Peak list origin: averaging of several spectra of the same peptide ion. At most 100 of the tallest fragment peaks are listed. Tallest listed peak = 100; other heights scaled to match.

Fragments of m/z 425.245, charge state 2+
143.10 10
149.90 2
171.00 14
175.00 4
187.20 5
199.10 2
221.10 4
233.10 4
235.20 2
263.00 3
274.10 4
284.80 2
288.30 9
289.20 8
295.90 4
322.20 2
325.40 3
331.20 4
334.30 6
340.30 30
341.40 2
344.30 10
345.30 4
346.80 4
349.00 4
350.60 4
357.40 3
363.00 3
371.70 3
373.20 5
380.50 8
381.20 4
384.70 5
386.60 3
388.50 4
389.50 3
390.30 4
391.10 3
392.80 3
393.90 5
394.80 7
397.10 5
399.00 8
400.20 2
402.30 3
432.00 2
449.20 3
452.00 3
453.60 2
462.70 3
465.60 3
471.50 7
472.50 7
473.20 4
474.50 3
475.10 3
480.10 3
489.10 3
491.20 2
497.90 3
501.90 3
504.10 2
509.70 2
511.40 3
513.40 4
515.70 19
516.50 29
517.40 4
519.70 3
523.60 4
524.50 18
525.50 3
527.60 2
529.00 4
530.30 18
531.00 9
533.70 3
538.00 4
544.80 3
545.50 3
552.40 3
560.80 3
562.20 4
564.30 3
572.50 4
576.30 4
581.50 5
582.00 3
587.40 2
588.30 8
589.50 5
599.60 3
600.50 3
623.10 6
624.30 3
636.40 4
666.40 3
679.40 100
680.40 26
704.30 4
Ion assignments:
  288.30 y2
  516.50 y4
  679.40 y5
  340.30 y5 2+
  171.00 b2
  334.30 b3
  143.10 a2
  517.40 y4 13C
  680.40 y5 13C
Peptide call: AVYVELR
Probability correct: 90%
Modifications: none
Elemental formula: C39H64N10O11
Calculated monoisotopic mass: 848.4756 Da
Species: Schizosaccharomyces pombe

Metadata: Sample from Schizosaccharomyces pombe. How were the ions fragmented? By CID. MS2 resolution: low (0.5 m/z tolerance).